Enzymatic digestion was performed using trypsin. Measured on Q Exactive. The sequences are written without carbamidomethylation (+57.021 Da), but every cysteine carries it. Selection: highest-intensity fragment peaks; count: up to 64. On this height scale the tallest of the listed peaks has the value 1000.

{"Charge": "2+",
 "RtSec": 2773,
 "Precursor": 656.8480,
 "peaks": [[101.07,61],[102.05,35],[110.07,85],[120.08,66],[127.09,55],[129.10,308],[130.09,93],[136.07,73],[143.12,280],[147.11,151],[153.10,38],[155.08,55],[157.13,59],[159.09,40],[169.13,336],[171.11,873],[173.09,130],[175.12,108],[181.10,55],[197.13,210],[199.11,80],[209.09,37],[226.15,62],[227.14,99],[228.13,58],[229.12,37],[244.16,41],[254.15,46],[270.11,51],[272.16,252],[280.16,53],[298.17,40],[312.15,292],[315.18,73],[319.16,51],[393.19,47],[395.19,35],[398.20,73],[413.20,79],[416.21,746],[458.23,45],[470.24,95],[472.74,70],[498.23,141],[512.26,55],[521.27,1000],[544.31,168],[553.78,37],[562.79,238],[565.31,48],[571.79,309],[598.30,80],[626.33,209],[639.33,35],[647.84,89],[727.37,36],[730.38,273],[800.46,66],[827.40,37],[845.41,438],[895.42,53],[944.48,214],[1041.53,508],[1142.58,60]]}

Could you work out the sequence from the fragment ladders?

With a charge of 2+, the precursor at m/z 656.8480 amounts to 1311.681 Da as a neutral molecule.

y-ion ladder, read starting at the C-terminus, from H2O plus a proton (19.018):
y1 147.11: +128.09 = K
y3 319.16: +172.05 = possibly D + G (order not shown)
y4 416.21: +97.05 = P
y5 544.31: +128.10 = K
y6 730.38: +186.07 = W
y7 845.41: +115.03 = D
y8 944.48: +99.07 = V
y9 1041.53: +97.05 = P
y10 1142.58: +101.05 = T
Going from the last y ion to the whole peptide (MH+): 170.11 = possibly A + V, or G + L/I (order not shown)

b ions read from the N-terminal end; the starting point is a proton (1.007):
b2 171.11: +170.10 = possibly A + V, or G + L/I (order not shown)
b3 272.16: +101.05 = T

That gives <gap 170.10>TPVDWKP<gap 172.05>K; these steps do not settle the rest.

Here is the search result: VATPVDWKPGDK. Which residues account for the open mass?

170.10 = VA (calculated 170.106)
172.05 = GD (calculated 172.048)
Peptide mass: 1311.682 Da (calculated).

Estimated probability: 99%
Matched peaks:
internal PG-CO	127.09
y1-H2O	129.10
y1-NH3	130.09
a2	143.12
y1	147.11
b2-H2O	153.10
internal PG	155.08
immonium W	159.09
internal PV-CO	169.13
b2	171.11
internal AT	173.09
internal TP-H2O	181.10
internal PV	197.13
internal TP	199.11
internal KP	226.15
a3	244.16
b3-H2O	254.15
internal PGD	270.11
b3	272.16
internal TPV-H2O	280.16
internal TPV	298.17
internal PVD	312.15
internal WK	315.18
y3	319.16
y4-H2O	398.20
internal TPVD	413.20
y4	416.21
y8(2+)	472.74
internal PVDW	498.23
y9-H2O(2+)	512.26
y9(2+)	521.27
y5	544.31
y10-H2O(2+)	562.79
y10(2+)	571.79
y11-H2O(2+)	598.30
internal PVDWK	626.33
precursor-H2O(2+)	647.84
y6	730.38
y7-H2O	827.40
y7	845.41
y8	944.48
y9	1041.53
y10	1142.58